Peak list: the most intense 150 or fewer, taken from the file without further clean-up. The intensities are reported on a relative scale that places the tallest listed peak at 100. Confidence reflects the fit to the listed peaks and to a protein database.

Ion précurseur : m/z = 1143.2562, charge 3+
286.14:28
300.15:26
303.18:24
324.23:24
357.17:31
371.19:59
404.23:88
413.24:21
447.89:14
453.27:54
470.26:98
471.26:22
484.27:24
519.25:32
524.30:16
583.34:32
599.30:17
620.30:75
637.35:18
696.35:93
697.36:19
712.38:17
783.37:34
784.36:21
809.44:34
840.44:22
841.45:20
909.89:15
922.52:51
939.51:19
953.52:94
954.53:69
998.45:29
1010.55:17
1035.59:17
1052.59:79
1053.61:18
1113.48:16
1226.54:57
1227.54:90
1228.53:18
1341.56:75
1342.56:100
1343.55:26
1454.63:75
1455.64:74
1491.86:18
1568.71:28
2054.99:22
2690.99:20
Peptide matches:
* AVDALIEQLVPLLEAGDIIIDGGNSQYTDTQR, 0.99
PTMs: none
Formula: C149H243N39O53
Matched intensity: 72%
Backbone bonds with an ion: 18 of 31
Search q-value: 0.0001
Protein: 6-phosphogluconate dehydrogenase, decarboxylating (TRIADDRAFT_64046, B3S0A8)
Protein positions: 84-115
Residues the ladder does not order: A1-D3, P11-I18, G22-N24, S25-Q26, Q31-R32
Annotation:
286.14 → b3
300.15 → int. DAL
303.18 → y2
324.23 → int. PLL
357.17 → b4
371.19 → int. IEQ
404.23 → y3
413.24 → int. DALI
453.27 → int. PLLE
470.26 → b5
471.26 → b5 iso1
484.27 → int. LIEQ
519.25 → y4
524.30 → int. PLLEA
583.34 → b6
620.30 → y5
712.38 → b7
783.37 → y6
784.36 → y14^2
840.44 → b8
841.45 → b8 iso1
953.52 → b9
954.53 → b9 iso1
998.45 → y8
1035.59 → b10-NH3
1052.59 → b10
1226.54 → y11
1341.56 → y12
1342.56 → y12 iso1
1454.63 → y13
1455.64 → y13 iso1

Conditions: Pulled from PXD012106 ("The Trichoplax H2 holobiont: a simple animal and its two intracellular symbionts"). organism=Trichoplax sp. H2. The sample: material: whole animals. The proteins were cleaved with trypsin. Fragment spectra were generated by HCD and measured on Q Exactive.